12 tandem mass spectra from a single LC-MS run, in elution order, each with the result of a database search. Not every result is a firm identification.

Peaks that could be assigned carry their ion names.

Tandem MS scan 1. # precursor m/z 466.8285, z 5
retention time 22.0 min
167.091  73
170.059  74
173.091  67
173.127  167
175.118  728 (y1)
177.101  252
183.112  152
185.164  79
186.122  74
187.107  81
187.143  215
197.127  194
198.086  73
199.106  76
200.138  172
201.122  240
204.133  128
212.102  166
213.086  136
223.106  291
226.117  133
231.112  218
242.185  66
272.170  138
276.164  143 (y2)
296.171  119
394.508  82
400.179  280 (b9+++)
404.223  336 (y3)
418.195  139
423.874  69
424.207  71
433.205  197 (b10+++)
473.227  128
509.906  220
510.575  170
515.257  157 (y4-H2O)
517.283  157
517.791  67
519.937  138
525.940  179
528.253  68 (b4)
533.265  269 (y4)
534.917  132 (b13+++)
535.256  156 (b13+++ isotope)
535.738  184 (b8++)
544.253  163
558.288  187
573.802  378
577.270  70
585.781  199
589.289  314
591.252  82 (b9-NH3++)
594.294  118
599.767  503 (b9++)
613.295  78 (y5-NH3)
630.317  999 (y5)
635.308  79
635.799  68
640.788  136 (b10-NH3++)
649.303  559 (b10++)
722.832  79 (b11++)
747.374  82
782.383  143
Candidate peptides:
#1 KFHDQYNHQVFTGPPEQTR isolated at M+1 (prob. 0.99)
Theoretical neutral mass: 2328.1036 Da
Explained intensity: 43%
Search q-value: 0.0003
Source protein: PCI domain-containing protein (PHATRDRAFT_522, B7G7V4)

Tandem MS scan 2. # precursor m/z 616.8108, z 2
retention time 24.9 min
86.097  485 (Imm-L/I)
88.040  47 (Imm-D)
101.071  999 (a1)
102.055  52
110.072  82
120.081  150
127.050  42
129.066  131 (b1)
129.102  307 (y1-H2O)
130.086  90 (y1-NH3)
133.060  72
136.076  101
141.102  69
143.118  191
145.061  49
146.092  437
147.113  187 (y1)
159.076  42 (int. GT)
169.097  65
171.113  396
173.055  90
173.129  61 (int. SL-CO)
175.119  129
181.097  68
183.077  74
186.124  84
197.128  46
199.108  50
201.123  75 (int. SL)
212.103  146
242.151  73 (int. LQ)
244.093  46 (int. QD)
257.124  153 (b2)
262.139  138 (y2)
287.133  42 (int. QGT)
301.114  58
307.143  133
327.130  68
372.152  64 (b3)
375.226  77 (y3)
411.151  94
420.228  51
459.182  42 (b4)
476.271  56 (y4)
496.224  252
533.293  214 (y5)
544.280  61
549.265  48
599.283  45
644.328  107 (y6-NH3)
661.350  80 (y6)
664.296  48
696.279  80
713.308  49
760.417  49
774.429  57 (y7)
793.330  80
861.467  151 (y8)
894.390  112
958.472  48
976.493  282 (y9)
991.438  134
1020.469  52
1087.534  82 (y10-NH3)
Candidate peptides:
#1 [Carbamidomethyl]-AQDSLQGTLDK (prob. 0.90)
Theoretical neutral mass: 1231.6044 Da
Precursor mass error: +2.1 ppm
Explained intensity: 51%
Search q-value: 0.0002
Source protein: Uncharacterized protein (PTTT1_LOCUS1265, A0A8J9X013)

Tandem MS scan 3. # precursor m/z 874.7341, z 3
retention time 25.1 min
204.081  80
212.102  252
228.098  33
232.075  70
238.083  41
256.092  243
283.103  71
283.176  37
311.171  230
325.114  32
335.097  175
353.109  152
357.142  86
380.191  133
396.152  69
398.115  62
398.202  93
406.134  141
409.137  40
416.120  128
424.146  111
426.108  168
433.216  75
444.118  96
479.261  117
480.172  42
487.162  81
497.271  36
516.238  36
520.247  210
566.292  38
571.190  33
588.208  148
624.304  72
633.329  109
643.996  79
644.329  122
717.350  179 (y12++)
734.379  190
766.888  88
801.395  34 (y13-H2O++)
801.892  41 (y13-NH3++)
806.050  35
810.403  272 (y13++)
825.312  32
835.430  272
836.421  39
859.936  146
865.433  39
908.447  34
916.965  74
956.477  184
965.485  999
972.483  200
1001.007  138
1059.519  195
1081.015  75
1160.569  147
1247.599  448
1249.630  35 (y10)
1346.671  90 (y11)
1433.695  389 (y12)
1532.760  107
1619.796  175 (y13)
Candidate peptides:
#1 MMYLPN[Deamidated]DHWSPRYDSAFYTVK (prob. 0.20)
#2 MMYLPNDHWSPRYDSAFYTVK isolated at M+1 (prob. 0.10)
The extra dalton could be deamidation or an isotope peak.

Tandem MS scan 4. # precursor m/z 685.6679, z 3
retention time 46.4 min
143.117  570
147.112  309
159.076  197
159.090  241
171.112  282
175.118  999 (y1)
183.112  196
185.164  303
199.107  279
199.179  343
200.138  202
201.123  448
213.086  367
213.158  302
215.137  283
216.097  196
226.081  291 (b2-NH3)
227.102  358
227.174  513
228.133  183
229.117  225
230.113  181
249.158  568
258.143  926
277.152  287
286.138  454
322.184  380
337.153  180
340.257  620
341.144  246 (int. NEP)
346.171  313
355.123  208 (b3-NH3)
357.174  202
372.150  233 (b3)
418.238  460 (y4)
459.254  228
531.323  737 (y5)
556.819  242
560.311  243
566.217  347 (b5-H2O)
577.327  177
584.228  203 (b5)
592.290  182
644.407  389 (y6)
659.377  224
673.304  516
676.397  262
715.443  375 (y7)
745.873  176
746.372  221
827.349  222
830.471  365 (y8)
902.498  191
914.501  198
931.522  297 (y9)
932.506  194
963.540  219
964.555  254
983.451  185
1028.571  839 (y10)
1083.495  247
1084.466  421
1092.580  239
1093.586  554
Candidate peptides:
#1 QNEPDPENTPTDAIITAAR isolated at M+2 (prob. 0.99)
Theoretical neutral mass: 2051.9760 Da
Explained intensity: 28%
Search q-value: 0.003

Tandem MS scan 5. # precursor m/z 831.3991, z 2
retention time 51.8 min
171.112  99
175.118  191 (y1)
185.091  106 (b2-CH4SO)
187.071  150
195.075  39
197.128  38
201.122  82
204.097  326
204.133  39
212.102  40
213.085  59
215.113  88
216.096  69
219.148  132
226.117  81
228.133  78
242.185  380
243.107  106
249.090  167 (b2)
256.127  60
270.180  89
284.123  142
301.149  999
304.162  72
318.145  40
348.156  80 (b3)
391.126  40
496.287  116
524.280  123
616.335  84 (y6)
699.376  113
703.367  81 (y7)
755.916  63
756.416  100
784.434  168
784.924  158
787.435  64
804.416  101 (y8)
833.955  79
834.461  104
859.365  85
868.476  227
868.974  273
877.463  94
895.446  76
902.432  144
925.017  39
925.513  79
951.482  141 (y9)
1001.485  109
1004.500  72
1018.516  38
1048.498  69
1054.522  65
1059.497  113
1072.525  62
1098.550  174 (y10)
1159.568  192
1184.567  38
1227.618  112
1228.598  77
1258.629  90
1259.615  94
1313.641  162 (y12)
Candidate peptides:
#1 M[Oxidation]TVSQFFTSPVASSR isolated at M+1 (prob. 0.90)
Theoretical neutral mass: 1659.7927 Da
Explained intensity: 17%
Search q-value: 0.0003
Source protein: AAA+ ATPase domain-containing protein (PHATRDRAFT_44478, B7FU93)

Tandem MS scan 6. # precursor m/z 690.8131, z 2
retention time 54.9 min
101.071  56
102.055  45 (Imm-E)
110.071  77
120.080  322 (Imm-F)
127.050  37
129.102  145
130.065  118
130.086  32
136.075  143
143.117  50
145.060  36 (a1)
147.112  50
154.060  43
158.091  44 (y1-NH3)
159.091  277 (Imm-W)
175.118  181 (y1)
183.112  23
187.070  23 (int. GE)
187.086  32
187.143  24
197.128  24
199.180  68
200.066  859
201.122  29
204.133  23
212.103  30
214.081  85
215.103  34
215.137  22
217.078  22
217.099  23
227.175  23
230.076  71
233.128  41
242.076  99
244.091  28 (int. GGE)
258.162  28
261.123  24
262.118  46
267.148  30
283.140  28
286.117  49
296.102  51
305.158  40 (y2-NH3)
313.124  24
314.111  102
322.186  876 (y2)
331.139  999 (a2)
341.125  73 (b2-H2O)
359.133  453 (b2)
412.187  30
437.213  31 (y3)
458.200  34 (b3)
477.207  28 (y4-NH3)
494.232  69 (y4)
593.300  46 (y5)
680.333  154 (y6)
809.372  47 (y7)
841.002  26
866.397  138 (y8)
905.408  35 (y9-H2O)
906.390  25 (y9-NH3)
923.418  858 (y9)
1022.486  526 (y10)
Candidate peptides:
#1 [Carbamidomethyl]-DWVGGESVGDFR (prob. 0.40)
#2 D[Carbamidomethyl]WVGGESVGDFR (prob. 0.30)
Same sequence; the site is what is uncertain.

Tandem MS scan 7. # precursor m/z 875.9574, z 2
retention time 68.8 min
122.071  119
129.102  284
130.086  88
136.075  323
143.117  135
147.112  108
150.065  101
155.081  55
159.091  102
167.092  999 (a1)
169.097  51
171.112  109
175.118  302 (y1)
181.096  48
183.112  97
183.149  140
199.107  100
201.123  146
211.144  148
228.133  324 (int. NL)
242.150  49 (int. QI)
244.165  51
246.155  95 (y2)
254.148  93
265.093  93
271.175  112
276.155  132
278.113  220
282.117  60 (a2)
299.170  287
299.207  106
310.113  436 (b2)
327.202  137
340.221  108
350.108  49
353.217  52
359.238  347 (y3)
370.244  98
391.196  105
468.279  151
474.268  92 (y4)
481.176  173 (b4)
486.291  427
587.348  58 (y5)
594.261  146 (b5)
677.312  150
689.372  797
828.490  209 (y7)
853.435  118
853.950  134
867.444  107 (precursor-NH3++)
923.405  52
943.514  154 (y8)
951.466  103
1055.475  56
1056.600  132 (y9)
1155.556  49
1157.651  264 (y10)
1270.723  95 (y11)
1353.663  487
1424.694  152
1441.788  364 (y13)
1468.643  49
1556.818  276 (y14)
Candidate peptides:
#1 [Carbamidomethyl]-HDGNLTLDQIIDIAR (prob. 0.50)
#2 H[Carbamidomethyl]DGNLTLDQIIDIAR (prob. 0.35)
Same sequence; the site is what is uncertain.
Source protein: 60S ribosomal protein L12 (PTTT1_LOCUS18237, A0A8J9TB18)

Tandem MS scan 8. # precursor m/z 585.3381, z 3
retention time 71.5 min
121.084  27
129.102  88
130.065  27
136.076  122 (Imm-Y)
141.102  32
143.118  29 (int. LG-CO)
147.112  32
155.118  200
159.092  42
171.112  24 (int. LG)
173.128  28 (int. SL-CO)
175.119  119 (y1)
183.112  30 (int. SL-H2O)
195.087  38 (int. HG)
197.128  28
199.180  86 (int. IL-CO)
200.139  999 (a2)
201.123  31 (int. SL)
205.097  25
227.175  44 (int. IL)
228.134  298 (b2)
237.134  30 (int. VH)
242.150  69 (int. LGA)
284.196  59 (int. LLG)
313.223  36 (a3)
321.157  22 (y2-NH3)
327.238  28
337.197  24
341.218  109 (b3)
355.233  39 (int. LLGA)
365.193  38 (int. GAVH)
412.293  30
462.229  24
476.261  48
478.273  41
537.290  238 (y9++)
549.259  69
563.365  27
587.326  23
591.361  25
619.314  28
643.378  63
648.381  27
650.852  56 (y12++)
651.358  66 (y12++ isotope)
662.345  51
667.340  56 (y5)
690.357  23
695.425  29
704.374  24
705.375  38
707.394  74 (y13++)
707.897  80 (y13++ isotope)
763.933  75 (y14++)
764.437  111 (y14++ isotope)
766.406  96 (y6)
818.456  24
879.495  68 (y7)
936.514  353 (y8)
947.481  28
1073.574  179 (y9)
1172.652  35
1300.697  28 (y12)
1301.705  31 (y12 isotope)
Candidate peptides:
#1 [Carbamidomethyl]-GILLGAVHGIVESLYR (prob. 0.70)

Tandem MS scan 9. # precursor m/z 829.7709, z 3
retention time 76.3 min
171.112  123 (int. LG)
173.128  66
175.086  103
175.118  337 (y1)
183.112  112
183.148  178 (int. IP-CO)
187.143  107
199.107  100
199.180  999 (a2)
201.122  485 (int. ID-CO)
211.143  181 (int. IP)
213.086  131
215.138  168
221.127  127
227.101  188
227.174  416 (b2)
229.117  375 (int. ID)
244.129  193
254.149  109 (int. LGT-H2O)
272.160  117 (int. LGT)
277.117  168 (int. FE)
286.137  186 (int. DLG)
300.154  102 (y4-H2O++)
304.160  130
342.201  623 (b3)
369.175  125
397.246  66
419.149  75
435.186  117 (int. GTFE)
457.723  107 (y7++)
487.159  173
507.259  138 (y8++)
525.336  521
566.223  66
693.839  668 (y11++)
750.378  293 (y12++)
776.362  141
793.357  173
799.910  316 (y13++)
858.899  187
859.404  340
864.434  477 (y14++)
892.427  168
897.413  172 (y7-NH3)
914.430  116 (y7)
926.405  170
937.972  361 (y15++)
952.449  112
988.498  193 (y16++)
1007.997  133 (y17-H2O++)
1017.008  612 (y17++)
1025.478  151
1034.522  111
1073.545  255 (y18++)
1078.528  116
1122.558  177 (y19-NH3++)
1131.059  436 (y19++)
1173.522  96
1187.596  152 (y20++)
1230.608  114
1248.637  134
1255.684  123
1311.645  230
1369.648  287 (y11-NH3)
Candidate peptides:
#1 LIDLGTFEVIPFEVPAED[Carbamidomethyl]RNR (prob. 0.35)
#2 LIDLGTFEVIPFEVPAE[Carbamidomethyl]DRNR (prob. 0.35)
Same sequence; the site is what is uncertain.

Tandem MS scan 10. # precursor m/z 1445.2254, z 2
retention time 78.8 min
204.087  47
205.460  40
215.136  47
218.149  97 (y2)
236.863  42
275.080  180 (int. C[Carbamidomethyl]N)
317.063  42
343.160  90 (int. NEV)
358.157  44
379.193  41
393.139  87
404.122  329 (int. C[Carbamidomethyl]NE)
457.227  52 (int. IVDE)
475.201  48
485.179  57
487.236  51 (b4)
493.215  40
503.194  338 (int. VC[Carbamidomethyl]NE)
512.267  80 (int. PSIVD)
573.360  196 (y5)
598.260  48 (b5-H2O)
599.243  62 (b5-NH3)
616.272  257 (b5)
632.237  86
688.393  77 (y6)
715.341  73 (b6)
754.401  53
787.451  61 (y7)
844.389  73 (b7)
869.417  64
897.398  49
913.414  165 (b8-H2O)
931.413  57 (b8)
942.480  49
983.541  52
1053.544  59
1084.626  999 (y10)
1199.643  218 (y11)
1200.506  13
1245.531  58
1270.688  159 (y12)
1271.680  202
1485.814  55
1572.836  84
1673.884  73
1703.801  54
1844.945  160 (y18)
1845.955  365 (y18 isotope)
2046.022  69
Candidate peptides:
#1 IVC[Carbamidomethyl]NEVESLGDTSTLADPSIVDELIAK isolated at M+1 (prob. 0.99)
Theoretical neutral mass: 2887.4372 Da
Explained intensity: 73%
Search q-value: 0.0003
Source protein: Acetyl-coenzyme A synthetase (PHATRDRAFT_22974, B7G9F0)

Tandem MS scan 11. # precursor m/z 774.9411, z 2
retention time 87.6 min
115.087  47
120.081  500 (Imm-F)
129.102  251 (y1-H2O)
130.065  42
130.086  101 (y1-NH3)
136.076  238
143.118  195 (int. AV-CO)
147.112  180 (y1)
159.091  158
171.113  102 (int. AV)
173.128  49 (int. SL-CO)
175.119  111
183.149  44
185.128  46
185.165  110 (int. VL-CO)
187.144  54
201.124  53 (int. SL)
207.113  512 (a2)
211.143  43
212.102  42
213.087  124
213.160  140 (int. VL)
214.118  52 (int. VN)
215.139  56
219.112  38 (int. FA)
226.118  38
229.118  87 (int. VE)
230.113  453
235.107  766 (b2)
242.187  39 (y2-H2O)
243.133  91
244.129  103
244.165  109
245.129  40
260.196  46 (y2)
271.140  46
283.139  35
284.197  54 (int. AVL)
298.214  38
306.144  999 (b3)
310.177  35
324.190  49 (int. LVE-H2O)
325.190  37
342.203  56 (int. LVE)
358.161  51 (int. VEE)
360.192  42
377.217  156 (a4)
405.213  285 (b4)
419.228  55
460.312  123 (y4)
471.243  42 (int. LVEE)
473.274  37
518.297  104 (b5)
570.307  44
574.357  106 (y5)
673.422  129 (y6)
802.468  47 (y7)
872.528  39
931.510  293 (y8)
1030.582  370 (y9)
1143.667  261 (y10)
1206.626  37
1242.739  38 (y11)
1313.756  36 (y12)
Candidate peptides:
#1 SFAVLVEEVNSLLK isolated at M+1 (prob. 0.99)
Theoretical neutral mass: 1546.8607 Da
Explained intensity: 74%
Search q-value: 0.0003
Source protein: Protein kinase domain-containing protein (PTTT1_LOCUS14766, A0A8J9S3K9)

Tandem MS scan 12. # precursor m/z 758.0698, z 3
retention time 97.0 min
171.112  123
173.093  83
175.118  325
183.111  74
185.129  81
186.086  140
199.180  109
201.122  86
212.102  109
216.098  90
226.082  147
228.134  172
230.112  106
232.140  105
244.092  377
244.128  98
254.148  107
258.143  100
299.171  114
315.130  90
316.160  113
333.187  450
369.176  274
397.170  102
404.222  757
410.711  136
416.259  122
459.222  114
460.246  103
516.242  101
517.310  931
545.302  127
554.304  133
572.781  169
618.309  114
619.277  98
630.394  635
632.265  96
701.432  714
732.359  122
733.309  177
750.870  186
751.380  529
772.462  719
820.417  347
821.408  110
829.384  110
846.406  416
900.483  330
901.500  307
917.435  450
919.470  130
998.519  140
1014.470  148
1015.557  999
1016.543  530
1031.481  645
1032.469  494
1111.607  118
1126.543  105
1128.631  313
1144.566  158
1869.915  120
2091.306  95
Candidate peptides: no peptide assigned

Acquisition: Organism: Phaeodactylum tricornutum. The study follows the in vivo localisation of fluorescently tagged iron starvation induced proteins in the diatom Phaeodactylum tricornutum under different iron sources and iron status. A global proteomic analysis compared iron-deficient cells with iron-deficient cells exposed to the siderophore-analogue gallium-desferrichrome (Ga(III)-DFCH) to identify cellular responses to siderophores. The sample: material: cells. Protease for the digest: trypsin. Spectra were acquired on Q Exactive Plus.